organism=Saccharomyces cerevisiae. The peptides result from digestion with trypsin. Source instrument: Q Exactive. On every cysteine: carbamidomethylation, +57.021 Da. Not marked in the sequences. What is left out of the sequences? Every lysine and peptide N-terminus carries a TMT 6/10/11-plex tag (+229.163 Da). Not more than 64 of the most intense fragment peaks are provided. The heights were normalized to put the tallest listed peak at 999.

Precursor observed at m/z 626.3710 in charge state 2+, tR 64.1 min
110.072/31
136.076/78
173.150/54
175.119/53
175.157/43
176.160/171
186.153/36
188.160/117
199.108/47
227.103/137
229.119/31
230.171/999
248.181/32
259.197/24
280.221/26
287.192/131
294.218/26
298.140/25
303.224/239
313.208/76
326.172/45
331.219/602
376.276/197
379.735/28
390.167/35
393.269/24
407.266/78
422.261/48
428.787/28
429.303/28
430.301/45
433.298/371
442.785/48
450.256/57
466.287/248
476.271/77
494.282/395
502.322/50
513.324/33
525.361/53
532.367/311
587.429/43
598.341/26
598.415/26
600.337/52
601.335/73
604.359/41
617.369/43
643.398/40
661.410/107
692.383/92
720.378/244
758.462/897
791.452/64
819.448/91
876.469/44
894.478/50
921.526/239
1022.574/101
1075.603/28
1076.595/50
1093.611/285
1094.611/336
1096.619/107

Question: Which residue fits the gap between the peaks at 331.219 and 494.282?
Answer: gap=163.063; residue=tyrosine (Y); residue mass=163.063

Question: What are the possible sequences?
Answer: TYPEVGK
Confidence: 0.99

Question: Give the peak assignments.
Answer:
y1 376.276
y2 433.298
y3 532.367
y4 661.410
y5 758.462
y5²⁺ 379.735
y6 921.526
b1 331.219
b2 494.282
b4 720.378
b5 819.448
b6 876.469
y4-H2O 643.398
b2-H2O 476.271
a1 303.224
a2 466.287
a4 692.383
a5 791.452
parent-H2O²⁺ 617.369
int. PE-CO 199.108
int. PE 227.103
int. EV 229.119
int. PEV 326.172
int. YPE 390.167
immonium Y 136.076
intact tag 230.171

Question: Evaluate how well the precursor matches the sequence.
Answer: Theoretical m/z = 626.3711, thus error = -0.1 ppm.

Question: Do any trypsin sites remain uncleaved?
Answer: No site was missed.

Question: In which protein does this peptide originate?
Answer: NADPH-dependent alpha-keto amide reductase (YDL124W, Q07551), residues 66 to 72.